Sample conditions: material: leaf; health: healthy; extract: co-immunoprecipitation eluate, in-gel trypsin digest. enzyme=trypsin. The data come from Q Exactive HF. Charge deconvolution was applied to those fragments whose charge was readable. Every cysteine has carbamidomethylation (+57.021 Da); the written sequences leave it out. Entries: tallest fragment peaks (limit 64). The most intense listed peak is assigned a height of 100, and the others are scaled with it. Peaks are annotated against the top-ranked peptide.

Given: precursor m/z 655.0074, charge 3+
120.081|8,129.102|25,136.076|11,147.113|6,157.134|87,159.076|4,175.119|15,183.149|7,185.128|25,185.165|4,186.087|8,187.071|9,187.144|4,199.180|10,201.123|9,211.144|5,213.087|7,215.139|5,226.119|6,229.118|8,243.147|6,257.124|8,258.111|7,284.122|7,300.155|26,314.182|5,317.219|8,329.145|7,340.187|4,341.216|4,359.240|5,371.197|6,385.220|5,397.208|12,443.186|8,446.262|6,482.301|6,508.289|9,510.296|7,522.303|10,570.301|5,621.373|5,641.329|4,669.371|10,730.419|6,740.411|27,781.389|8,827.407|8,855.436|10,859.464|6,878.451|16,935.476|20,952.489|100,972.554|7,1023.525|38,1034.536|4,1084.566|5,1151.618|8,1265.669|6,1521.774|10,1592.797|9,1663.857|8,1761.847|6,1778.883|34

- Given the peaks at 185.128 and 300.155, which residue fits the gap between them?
  The step is 115.027; aspartate (D) has residue mass 115.027 and matches it.

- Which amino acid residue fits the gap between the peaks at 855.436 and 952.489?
  With a residue mass of 97.053, proline (P) matches the gap of 97.053.

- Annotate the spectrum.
  175.119 = y1 +R; 359.240 = y3 +AL; 522.303 = y4 +Y; 669.371 = y5 +F; 740.411 = y6 +A; 855.436 = y7 +D; 952.489 = y8 +P; 1023.525 = y9 +A; 1151.618 = y10 +K; 1265.669 = y11 +N; 1521.774 = y14 +NAA; 1663.857 = y16 +AA; 1778.883 = y17 +D; 185.128 = b2 +AI; 300.155 = b3 +D; 1761.847 = y17-NH3; 157.134 = a2; 159.076 = internal-DA-CO; 186.087 = internal-AN; 187.071 = internal-DA; 201.123 = internal-ID-CO; 213.087 = internal-PD; 229.118 = internal-ID; 243.147 = internal-NK; 257.124 = internal-AAN; 258.111 = internal-DAA; 284.122 = internal-APD; 314.182 = internal-ANK; 385.220 = internal-AANK; 120.081 = Imm-F; 136.076 = Imm-Y

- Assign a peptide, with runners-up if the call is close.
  {"AIDAANAANKAPDAFYALR": 0.99}

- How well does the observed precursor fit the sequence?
  The expected m/z is 655.0059, making the error +2.3 ppm.